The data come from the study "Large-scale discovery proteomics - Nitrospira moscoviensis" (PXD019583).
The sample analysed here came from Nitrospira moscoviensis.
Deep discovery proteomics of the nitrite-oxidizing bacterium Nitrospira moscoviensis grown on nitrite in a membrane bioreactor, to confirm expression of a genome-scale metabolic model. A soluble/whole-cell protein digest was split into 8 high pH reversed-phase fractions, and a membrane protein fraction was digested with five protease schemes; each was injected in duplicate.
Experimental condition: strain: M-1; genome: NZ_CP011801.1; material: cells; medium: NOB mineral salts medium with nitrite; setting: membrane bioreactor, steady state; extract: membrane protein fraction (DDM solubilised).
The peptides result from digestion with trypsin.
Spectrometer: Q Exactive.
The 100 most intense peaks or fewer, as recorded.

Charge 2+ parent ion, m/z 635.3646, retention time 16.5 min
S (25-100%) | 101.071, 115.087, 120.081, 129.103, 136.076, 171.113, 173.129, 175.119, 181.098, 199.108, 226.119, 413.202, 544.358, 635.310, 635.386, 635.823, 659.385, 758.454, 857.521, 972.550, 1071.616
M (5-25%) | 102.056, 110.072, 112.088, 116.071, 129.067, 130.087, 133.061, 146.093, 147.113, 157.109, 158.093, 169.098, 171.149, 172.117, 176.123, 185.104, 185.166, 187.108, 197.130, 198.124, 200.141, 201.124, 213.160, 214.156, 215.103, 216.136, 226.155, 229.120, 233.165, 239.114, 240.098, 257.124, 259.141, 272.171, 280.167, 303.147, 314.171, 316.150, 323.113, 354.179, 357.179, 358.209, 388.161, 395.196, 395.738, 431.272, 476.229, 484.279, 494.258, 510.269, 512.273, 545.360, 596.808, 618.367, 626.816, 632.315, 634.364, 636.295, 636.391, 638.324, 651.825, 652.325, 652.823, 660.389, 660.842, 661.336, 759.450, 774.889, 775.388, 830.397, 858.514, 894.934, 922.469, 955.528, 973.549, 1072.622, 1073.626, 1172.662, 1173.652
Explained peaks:
ion	m/z
Q immonium	101.071
R-NH3 immonium	112.088
y1-H2O	157.109
y1-NH3	158.093
a2	171.113
a2 13C	172.117
y1	175.119
y1 13C	176.123
b2-H2O	181.098
b2	199.108
b3-H2O	280.167
int(VDV)	314.171
int(TVD)	316.150
int(DLQ)	357.179
b4-H2O	395.196
b4	413.202
y3	431.272
a5	484.279
b5-H2O	494.258
b5	512.273
y4	544.358
y4 13C	545.360
y5	659.385
y5 13C	660.389
y6	758.454
y7	857.521
y8-NH3	955.528
y8	972.550
y8 13C	973.549
y9	1071.616
y9 13C	1072.622
y9 13C2	1073.626
y10	1172.662
Top hit: PTVDVVDLQKR (99%)
Elemental formula: C55H96N16O18
Matched intensity: 42%
Source protein: Large ribosomal subunit protein uL4 (rplD, A0A0K2G9L7)
Protein's organism: Nitrospira moscoviensis
Precursor neutral mass: 1268.715 Da